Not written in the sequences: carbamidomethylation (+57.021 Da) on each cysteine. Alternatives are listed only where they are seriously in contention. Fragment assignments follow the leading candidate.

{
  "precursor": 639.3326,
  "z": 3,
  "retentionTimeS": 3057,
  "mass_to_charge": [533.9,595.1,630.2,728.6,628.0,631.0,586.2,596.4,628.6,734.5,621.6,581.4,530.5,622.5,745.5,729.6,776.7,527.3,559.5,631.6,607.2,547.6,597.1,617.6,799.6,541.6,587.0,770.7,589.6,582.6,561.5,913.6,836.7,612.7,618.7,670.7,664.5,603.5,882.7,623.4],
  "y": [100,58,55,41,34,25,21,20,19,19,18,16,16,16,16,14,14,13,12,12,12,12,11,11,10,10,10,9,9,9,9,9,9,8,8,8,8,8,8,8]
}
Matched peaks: 559.5 b10^2, 561.5 b5, 581.4 y5, 595.1 b11^2, 628.0 y11^2, 728.6 y6, 729.6 y6 iso1, 776.7 y14^2 or b7, 799.6 y7, 882.7 b16^2 or y16-H2O^2, 913.6 y8
Candidate: K[+6.0201]DDPVTNLNNAFEVAEK[+6.0201] (confidence 98%)
Molecular formula: C70[13C]12H130N22O30
Error: +1.8 ppm
Explained intensity: 31%
Bonds covered: 6 of 16
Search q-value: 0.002
Protein match: Alpha-actinin-4 (ACTN4, O43707)
Organism: Homo sapiens
Order not shown by the fragments: K1-V5, N7-N9, E13-K17

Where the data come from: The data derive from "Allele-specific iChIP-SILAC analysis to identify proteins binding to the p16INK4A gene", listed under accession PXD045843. The sample was sourced from Homo sapiens. Recorded for this sample: strain: HCT116; material: cells; treatment: anti-FLAG immunoprecipitation (iChIP of p16INK4A locus). Cleaved with trypsin. MS2 spectra: CID, acquired on LTQ Orbitrap Velos. MS2 resolution: low (0.5 m/z tolerance).